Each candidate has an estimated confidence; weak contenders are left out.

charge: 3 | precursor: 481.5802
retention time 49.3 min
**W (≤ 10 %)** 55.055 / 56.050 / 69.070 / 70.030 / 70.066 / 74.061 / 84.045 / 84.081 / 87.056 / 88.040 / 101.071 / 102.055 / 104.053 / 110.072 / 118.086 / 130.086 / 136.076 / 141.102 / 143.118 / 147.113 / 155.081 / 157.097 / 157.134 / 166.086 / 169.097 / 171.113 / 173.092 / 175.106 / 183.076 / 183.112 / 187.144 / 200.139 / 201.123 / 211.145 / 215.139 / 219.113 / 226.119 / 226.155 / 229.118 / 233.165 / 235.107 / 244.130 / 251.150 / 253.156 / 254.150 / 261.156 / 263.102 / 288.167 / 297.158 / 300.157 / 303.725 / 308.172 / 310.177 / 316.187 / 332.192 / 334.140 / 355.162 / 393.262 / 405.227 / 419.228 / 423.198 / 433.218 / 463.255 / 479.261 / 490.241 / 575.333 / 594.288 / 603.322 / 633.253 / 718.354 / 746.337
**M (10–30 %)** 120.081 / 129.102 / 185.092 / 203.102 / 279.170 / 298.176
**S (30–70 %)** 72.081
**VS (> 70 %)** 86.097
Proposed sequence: EALHGIDLDFANK
Certainty: very high
Theoretical neutral mass: 1441.7201 Da
Precursor error: -1.0 ppm
Intensity explained: 55%
Bonds covered: 6 of 12
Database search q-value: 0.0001
Observed mass: 1441.719 Da
Interpreted peaks: y1 2+ = 74.061; imm E-H2O = 84.045; imm K-NH3 = 84.081; imm L/I = 86.097; imm N = 87.056; imm D = 88.040; a1 = 102.055; imm H = 110.072; imm F = 120.081; y1-H2O = 129.102; y1-NH3 = 130.086; GI-CO internal = 143.118; y1 = 147.113; GI internal = 171.113; a2 = 173.092; b2-H2O = 183.076; ID-CO internal = 201.123; FA internal = 219.113; b4 2+ = 226.119; ID internal = 229.118; DF-CO internal = 235.107; y2-NH3 = 244.130; LH internal = 251.150; y2 = 261.156; DF internal = 263.102; LHG internal = 308.172; y3 = 332.192; DFA internal = 334.140; HGID internal = 423.198; b4-H2O = 433.218; y4 = 479.261; b5-H2O = 490.241; y5 = 594.288; b6-H2O = 603.322; b7-H2O = 718.354

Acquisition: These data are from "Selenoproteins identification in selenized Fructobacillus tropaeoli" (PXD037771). Source species: Fructobacillus tropaeoli. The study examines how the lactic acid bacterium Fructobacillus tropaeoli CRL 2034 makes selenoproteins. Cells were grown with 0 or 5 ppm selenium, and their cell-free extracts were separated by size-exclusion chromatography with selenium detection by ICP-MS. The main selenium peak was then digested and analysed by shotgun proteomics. The enzyme used for digestion was trypsin. Instrument = Q Exactive HF; fragmentation = HCD.